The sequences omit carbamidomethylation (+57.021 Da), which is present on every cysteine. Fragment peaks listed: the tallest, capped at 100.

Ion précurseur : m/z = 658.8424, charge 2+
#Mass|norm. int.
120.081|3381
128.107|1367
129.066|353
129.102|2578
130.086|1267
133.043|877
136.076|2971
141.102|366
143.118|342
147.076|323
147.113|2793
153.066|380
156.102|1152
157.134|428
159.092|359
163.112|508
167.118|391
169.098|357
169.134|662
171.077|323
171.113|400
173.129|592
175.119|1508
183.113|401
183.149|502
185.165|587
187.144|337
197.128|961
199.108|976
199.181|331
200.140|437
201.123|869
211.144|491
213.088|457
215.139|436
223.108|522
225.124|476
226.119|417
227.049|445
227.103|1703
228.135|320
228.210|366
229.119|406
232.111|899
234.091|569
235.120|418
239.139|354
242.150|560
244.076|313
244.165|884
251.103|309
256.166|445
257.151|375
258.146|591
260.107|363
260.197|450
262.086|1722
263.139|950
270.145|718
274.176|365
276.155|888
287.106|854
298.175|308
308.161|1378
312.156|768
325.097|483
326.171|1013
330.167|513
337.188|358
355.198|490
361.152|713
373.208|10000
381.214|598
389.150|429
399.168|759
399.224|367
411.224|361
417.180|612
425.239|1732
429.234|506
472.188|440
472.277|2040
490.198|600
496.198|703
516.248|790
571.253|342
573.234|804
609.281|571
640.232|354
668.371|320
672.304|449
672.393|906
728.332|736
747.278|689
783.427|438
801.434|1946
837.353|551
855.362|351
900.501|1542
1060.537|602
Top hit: (ac)-ITCVETVVPEK
ID confidence: 0.90
Formula: C57H97N13O20S | Calculated monoisotopic mass: 1315.6694 Da | Bond coverage: 9 of 10 | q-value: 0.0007 | Species: Homo sapiens | Residues the ladder does not order: T6-V7
Annotation:
  373.208 y3
  147.113 y1
  129.102 y1-18
  472.277 y4
  801.434 y7
  425.239 VVPE internal
  900.501 y8
  308.161 VPE-18 internal
  128.107 a1
  130.086 y1-17
  156.102 b1
  326.171 VPE internal
  672.393 y6
  276.155 y2
  133.043 imm(C(cam))
  516.248 b4
  312.156 VET-18 internal
  399.168 b3-18
  728.332 b6-18
  361.152 TCV internal
  417.180 b3
  1060.537 y9
  490.198 TCVE internal
  258.146 y2-18
  330.167 VET internal
  429.234 VETV internal
  355.198 y3-18
  783.427 y7-18
  389.150 CVE internal
  257.151 b2
  239.139 b2-18

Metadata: The specimen is from Homo sapiens. Sample details: strain: MOLM-14; material: cells; genotype: NRAS G12C; extract: multiplexed kinase inhibitor bead enrichment. The proteins had been digested by trypsin. The instrument was Q Exactive HF, and the fragmentation method was HCD.